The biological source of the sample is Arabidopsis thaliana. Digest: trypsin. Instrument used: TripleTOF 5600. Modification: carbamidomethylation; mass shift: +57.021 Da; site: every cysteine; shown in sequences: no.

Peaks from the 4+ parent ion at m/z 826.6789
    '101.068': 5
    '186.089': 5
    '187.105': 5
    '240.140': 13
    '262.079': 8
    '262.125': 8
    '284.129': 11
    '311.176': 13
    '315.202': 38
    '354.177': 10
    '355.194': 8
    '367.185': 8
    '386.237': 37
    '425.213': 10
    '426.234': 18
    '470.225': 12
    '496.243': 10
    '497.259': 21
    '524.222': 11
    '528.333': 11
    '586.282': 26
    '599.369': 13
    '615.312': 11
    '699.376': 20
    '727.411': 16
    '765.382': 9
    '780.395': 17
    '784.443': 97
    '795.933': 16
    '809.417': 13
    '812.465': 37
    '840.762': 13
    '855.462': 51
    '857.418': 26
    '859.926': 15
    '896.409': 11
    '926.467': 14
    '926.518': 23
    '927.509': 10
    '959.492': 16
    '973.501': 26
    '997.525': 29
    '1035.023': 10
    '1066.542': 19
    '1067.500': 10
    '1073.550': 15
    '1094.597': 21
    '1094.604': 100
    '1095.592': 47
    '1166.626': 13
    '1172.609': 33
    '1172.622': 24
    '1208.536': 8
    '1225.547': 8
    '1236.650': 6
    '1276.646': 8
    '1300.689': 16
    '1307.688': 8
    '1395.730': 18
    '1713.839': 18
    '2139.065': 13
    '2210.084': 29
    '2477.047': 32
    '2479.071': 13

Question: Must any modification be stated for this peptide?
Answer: Yes, the peptide carries oxidation on M8.

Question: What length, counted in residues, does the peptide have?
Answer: Length: 39 residues.

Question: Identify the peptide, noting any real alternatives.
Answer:
1. RNVTDLIM[Oxidation]NVGAGGGGGGAPVSAAAPAAAGGAAAAAPAK	confident, 99%

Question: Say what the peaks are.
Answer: 101.068 -> y2-NH3^2; 186.089 -> int. GAG; 187.105 -> int. VS; 311.176 -> int. AAAP; 315.202 -> y3; 355.194 -> int. APVS; 386.237 -> y4; 425.213 -> int. PAAAGG; 426.234 -> int. PVSAA; 586.282 -> b5; 599.369 -> y7; 615.312 -> b11^2; 699.376 -> b6; 727.411 -> y9; 784.443 -> y10; 795.933 -> y20^2; 812.465 -> b7; 855.462 -> y11; 857.418 -> b19^2; 926.518 -> y12; 927.509 -> y12+i; 959.492 -> b8; 997.525 -> y13; 1066.542 -> y29^2; 1073.550 -> b9; 1094.597 -> y14; 1172.609 -> b10; 1236.650 -> y16; 1300.689 -> b12; 1307.688 -> y17; 1713.839 -> b19; 2139.065 -> b24; 2210.084 -> b25

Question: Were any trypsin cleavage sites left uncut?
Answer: The count is 1, after R1.

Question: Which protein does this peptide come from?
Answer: Large ribosomal subunit protein P1z (RPP1B, O23095), residues 54 to 92; the same sequence is also encoded elsewhere (other genes: 2).

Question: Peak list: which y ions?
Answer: y3, y4, y7, y9, y10, y11, y12, y13, y14, y16, y17, y20 and y29.